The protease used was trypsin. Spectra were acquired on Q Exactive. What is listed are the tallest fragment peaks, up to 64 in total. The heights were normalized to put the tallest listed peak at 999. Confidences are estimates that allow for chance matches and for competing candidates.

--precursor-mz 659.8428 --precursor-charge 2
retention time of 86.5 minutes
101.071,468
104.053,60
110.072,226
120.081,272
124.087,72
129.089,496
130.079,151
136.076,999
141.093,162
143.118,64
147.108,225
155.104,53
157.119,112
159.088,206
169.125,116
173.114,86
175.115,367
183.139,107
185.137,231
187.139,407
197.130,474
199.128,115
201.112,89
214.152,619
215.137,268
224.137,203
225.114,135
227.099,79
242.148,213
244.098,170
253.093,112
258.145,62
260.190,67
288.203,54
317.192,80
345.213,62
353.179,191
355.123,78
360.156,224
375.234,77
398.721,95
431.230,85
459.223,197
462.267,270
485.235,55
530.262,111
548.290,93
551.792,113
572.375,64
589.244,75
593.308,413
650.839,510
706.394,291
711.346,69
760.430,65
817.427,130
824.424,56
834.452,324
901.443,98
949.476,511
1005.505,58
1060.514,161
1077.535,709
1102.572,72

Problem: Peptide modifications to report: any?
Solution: No, nothing to report.

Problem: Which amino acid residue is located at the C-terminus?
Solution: R, that is, arginine.

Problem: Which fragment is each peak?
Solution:
ion	m/z
y2	288.203
y3	375.234
y4	462.267
y5	593.308
y6	706.394
y7	834.452
y8	949.476
y9	1077.535
b2	242.148
b4	485.235
y7-NH3	817.427
y9-NH3	1060.514
y9-H2O²⁺	530.262
b2-H2O	224.137
b3-NH3	353.179
a1	101.071
a2	214.152
p-H2O²⁺	650.839
Imm-M	104.053

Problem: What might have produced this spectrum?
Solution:
1. QIQDQLMSSIR (99%)